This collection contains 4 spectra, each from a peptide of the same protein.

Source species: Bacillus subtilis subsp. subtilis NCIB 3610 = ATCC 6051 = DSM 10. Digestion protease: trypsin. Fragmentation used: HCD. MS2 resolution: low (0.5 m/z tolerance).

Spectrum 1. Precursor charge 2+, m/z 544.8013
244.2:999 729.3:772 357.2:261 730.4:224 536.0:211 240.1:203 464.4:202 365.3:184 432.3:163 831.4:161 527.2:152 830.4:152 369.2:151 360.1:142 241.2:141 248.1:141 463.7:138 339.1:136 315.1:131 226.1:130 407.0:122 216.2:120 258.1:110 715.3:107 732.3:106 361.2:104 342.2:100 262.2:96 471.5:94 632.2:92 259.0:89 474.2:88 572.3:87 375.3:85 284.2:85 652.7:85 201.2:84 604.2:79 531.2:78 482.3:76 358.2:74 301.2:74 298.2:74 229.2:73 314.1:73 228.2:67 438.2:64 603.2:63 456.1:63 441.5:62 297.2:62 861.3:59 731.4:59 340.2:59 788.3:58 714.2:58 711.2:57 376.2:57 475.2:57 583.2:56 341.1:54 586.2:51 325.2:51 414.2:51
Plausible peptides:
- GSNTPTVALTK, probability 0.99
Ions assigned:
mz,ion
248.1,y2
259.0,b3
342.2,b4-18
360.1,b4
365.3,y7^2+
414.2,y4-18
432.3,y4
536.0,prec-18^2+
632.2,y6
711.2,b8-17
729.3,y7
730.4,y7 isotope
830.4,y8

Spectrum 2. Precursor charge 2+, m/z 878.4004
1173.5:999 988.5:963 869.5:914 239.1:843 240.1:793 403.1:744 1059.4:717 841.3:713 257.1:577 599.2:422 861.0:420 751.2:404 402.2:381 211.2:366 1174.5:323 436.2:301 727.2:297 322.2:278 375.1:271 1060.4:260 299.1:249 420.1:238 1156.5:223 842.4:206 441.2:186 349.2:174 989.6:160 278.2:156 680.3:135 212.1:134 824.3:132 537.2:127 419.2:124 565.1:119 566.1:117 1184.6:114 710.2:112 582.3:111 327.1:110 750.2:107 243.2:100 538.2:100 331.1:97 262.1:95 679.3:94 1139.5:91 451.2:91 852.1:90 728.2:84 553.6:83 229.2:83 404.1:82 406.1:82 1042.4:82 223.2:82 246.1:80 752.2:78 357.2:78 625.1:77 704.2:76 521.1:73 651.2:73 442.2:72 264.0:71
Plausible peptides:
- QQYYNAFNQYNFR, probability 0.99
Ions assigned:
mz,ion
229.2,a2
239.1,b2-18
257.1,b2
322.2,y2
402.2,b3-18
403.1,b3-17
404.1,b3-17 isotope
419.2,y3-17
420.1,b3
436.2,y3
565.1,b4-18
582.3,y4-17
599.2,y4
679.3,b5-18
680.3,b5-17
710.2,y5-17
727.2,y5
728.2,y5 isotope
750.2,b6-18 or y11^2+
824.3,y6-17
841.3,y6
842.4,y6 isotope
869.5,prec-18^2+
988.5,y7
989.6,y7 isotope
1042.4,y8-17
1059.4,y8
1060.4,y8 isotope
1139.5,b9-18
1156.5,y9-17
1173.5,y9
1174.5,y9 isotope

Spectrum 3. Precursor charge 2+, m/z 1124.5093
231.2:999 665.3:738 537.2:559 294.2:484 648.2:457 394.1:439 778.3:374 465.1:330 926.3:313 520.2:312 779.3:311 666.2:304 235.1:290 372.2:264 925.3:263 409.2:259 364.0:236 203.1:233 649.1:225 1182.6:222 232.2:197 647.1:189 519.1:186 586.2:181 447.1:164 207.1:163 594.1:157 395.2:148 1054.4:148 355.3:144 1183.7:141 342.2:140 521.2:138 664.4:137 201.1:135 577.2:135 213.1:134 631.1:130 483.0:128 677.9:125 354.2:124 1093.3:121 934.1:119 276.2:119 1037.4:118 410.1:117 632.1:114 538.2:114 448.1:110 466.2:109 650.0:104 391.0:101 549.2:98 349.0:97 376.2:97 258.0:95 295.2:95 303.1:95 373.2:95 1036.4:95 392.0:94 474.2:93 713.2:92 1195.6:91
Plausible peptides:
- TEYAETEQNEQFIQQDFK, probability 0.99
Ions assigned:
mz,ion
203.1,a2
213.1,b2-18
231.2,b2
276.2,y2-18
294.2,y2
376.2,b3-18
394.1,b3
395.2,b3 isotope
409.2,y3
447.1,b4-18
465.1,b4
466.2,b4 isotope
520.2,y4-17
521.2,y4-17 isotope
537.2,y4
538.2,y4 isotope
594.1,b5
665.3,y5
666.2,y5 isotope
778.3,y6
925.3,y7
1036.4,y8-17
1182.6,y9
1183.7,y9 isotope
1195.6,b10

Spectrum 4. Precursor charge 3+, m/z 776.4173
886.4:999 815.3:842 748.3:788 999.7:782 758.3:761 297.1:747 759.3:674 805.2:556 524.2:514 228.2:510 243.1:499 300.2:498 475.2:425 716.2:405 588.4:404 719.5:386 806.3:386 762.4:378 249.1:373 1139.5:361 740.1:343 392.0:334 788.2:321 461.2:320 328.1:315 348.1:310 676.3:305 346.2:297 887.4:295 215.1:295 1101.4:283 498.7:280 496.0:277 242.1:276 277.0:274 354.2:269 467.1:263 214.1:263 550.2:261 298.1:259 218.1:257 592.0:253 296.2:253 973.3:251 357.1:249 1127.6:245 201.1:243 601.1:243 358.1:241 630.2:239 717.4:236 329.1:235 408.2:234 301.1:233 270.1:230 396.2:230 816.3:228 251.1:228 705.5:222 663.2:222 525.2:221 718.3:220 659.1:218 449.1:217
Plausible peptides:
- VGYENLEPAQVQLAVQIEQAK, probability 0.99
Ions assigned:
mz,ion
201.1,y2-17
218.1,y2
328.1,y3-18
346.2,y3
408.2,y7^2+
449.1,b4
475.2,y4
588.4,y5
659.1,b6-17
676.3,b6
716.2,y6
717.4,y6 isotope
762.4,y14^2+
788.2,b7-17
805.2,b7
815.3,y7
816.3,y7 isotope
886.4,y8
887.4,y8 isotope
973.3,b9
999.7,y9
1101.4,b10
1127.6,y10

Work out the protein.
Toxin YokI (yokI, O31998).

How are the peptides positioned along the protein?
TEYAETEQNEQFIQQDFK (170-187), VGYENLEPAQVQLAVQIEQAK (265-285), GSNTPTVALTK (493-503), QQYYNAFNQYNFR (558-570).

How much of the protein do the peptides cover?
The sequence coverage is 63 of 571 residues, equal to 11%.